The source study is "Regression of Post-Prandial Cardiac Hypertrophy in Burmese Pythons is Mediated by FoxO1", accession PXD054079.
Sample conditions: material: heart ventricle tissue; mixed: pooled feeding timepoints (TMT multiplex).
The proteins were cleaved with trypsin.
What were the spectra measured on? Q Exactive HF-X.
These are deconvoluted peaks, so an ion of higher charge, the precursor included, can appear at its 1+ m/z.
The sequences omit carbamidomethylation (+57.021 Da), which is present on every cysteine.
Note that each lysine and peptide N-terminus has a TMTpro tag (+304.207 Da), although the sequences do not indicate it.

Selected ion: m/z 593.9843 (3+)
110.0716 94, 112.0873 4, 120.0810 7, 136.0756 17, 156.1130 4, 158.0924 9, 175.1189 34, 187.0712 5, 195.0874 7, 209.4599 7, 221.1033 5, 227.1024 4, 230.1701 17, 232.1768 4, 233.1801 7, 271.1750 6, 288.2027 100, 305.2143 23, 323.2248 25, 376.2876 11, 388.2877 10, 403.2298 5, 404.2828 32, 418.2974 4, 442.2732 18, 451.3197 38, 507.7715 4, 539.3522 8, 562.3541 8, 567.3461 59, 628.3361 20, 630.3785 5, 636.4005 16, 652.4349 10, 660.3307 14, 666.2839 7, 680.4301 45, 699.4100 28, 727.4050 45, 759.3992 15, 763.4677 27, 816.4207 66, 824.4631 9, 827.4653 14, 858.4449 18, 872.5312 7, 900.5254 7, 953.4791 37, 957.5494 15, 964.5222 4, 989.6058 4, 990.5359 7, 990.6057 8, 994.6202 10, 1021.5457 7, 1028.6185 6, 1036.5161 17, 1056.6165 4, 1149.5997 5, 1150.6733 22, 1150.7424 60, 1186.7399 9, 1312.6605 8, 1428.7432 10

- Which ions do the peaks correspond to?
  175.1189	y1
288.2027	y2
403.2298	y3
660.3307	y5
759.3992	y6
816.4207	y7
953.4791	y8
404.2828	b1
567.3461	b2
680.4301	b3
827.4653	b4
964.5222	b5
1021.5457	b6
158.0924	y1-NH3
271.1750	y2-NH3
1036.5161	y9-CH4SO
1149.5997	y10-CH4SO
1312.6605	y11-CH4SO
763.4677	b4-CH4SO
900.5254	b5-CH4SO
957.5494	b6-CH4SO
1056.6165	b7-CH4SO
1428.7432	b10-CH4SO
376.2876	a1
539.3522	a2
652.4349	a3
195.0874	int(HG)
110.0716	H immonium
112.0873	R-NH3 immonium
136.0756	Y immonium
305.2143	intact tag

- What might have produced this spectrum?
  * VYIM(ox)HGVQEDLR	very strong, 99%

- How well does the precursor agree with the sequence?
  0.0 ppm, based on a calculated m/z of 593.9843.

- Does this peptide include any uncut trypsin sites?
  Zero missed sites.

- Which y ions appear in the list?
  y1, y2, y3, y5, y6, y7 and y8.

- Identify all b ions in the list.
  b1, b2, b3, b4, b5 and b6.